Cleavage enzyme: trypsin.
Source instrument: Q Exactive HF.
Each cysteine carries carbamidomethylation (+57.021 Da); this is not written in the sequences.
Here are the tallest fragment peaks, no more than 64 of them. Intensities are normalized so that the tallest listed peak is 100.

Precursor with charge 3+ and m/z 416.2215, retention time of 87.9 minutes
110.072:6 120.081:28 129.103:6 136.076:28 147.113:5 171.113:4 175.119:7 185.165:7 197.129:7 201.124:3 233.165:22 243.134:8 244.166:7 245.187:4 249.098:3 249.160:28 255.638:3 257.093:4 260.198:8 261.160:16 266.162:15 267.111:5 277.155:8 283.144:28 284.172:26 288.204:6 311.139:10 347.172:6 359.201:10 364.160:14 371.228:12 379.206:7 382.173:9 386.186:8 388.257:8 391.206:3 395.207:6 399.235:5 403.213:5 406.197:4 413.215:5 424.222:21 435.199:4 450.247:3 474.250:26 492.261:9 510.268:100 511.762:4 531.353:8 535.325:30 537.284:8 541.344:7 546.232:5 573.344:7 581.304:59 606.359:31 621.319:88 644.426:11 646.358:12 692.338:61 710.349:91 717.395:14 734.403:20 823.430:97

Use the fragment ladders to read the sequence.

A precursor at m/z 416.2215 with charge 3+ means a neutral mass of 1245.643 Da.

Beginning at water plus a proton (19.018), read the y ions from the C-terminus:
y1 147.113: +128.095 = K
y2 284.172: +137.059 = H
y3 413.215: +129.043 = E
y4 510.268: +97.053 = P
y5 581.304: +71.036 = A
y6 710.349: +129.045 = E
y7 823.430: +113.081 = L/I
Difference between MH+ and the last y ion: 423.22 = a gap, left open

Stepping through the b ions from the N-terminus, beginning from a proton (1.007):
b2 261.160: +260.153 = a gap, perhaps F + L/I
b3 424.222: +163.062 = Y

Result: [260.153 Da]YLEAPEHK, incomplete where a mass is shown. L = Leu or Ile.

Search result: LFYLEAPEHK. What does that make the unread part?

The gap of 260.153 is LF, calculated 260.152.
Its calculated mass is 1245.639 Da, and the precursor gives 1245.643.

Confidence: 99%
Identified fragments: 110.07 -> imm. H; 120.08 -> imm. F; 129.10 -> y1-H2O; 136.08 -> imm. Y; 147.11 -> y1; 233.17 -> a2; 243.13 -> int LE; 249.10 -> int EH-H2O; 249.16 -> int YL-CO; 255.64 -> y4++; 261.16 -> b2; 266.16 -> y2-H2O; 267.11 -> int EH; 277.16 -> int YL; 283.14 -> int FY-CO; 284.17 -> y2; 311.14 -> int FY; 364.16 -> int PEH; 395.21 -> y3-H2O; 403.21 -> y7-H2O++; 406.20 -> int YLE; 413.22 -> y3; 424.22 -> b3; 435.20 -> int APEH; 492.26 -> y4-H2O; 510.27 -> y4; 581.30 -> y5; 692.34 -> y6-H2O; 710.35 -> y6; 823.43 -> y7